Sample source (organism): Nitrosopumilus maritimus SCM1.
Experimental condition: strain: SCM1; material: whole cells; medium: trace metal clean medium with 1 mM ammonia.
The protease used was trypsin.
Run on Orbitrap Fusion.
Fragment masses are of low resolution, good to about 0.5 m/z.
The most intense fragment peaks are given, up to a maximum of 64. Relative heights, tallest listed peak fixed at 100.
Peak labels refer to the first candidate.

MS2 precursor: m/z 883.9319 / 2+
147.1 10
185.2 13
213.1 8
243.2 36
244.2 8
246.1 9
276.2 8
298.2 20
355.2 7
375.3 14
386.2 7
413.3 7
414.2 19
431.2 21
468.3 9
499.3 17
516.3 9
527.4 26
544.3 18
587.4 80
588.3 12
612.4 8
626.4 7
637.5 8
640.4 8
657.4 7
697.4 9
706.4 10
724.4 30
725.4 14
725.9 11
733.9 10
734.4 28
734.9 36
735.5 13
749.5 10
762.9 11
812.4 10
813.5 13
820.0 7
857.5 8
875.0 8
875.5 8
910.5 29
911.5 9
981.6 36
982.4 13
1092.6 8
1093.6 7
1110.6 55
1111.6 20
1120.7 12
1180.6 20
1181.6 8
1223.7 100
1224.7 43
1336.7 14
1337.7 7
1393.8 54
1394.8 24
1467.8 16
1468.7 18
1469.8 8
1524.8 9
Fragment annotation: {"y_1": 147.1, "y_2": 276.2, "y_3": 375.3, "y_5": 587.4, "y_6": 724.4, "y_7": 910.5, "y_8": 981.6, "y_9": 1110.6, "y_10": 1223.7, "y_10^2+": 612.4, "y_11": 1336.7, "y_12": 1393.8, "y_13": 1524.8, "y_13^2+": 762.9, "y_14^2+": 820.0, "b_3": 243.2, "b_5": 431.2, "b_6": 544.3, "b_7": 657.4, "b_9": 857.5, "b_11": 1180.6, "y_6-H2O": 706.4, "y_9-H2O": 1092.6, "b_5-H2O": 413.3, "b_5-NH3": 414.2, "b_6-NH3": 527.4, "b_7-NH3": 640.4, "a_6": 516.3, "parent-H2O^2+": 875.0, "y_5 13C": 588.3, "y_6 13C": 725.4, "y_7 13C": 911.5, "y_8 13C": 982.4, "y_9 13C": 1111.6, "b_11 13C": 1181.6, "y_10 13C": 1224.7, "y_11 13C": 1337.7, "y_12 13C": 1394.8}
Top candidate: GANMGIIEAWHPDVEK
Confidence in the match: firm, 99%
PTMs: none
Formula: C78H119N21O24S
Theoretical neutral mass: 1765.8458 Da
Error: +2.0 ppm
Cleavages seen: 13 of 15
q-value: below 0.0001